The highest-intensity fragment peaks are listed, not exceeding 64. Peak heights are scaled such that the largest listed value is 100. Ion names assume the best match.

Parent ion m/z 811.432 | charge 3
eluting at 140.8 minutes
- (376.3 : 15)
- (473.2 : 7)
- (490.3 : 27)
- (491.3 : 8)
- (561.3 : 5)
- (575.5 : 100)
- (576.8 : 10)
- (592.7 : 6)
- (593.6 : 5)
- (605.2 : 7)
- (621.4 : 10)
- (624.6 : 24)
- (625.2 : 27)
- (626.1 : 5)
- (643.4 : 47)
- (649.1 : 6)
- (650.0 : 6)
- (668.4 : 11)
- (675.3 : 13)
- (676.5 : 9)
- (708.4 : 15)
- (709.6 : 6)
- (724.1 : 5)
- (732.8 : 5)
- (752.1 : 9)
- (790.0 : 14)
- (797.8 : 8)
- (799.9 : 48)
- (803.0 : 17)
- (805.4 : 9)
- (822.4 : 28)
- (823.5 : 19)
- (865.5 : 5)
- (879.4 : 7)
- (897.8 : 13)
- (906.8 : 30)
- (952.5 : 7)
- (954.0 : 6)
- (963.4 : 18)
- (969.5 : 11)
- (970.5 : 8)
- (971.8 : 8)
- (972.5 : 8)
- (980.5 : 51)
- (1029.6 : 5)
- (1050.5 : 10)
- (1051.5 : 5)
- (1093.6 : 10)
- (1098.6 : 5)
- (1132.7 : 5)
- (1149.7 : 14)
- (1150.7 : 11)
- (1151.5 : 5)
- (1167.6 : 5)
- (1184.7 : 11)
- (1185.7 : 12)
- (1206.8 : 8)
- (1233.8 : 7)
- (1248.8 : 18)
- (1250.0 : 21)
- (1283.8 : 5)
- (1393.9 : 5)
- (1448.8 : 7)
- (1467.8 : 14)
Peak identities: 376.3 y1 | 473.2 y2-NH3 | 490.3 y2 | 491.3 y2 13C | 575.5 b10(2+) | 621.4 y3 | 625.2 b11(2+) | 668.4 b12(2+) | 675.3 b5 | 708.4 y4 | 709.6 y4 13C | 732.8 b13(2+) | 822.4 y5 or b6 | 906.8 b16(2+) | 952.5 y6-NH3 | 969.5 y6 | 970.5 y6 13C | 1050.5 b9 | 1051.5 b9 13C | 1149.7 b10 | 1150.7 b10 13C | 1167.6 y8-NH3 | 1184.7 y8 | 1248.8 b11 | 1283.8 y9
Peptide: [+229.1629]-GAGFLFGGNVVSQFNSMNK[+229.1629]
Certainty: confident, 99%
Not ruled out: n/a
PTMs: a TMT 6/10/11-plex tag on the N-terminus and a TMT 6/10/11-plex tag on K19
Backbone bonds with an ion: 10 of 18
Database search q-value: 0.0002
Residues whose order the peaks leave open: G1-L5, F6-N9, F14-N15

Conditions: In terms of species, the sample is from Paratrimastix pyriformis. Sample conditions: material: cells; tmt channels: differential centrifugation subcellular fractions (LOPIT). enzyme=trypsin. MS/MS on Orbitrap Fusion, fragmentation by CID. Fragment masses are of low resolution, good to about 0.5 m/z.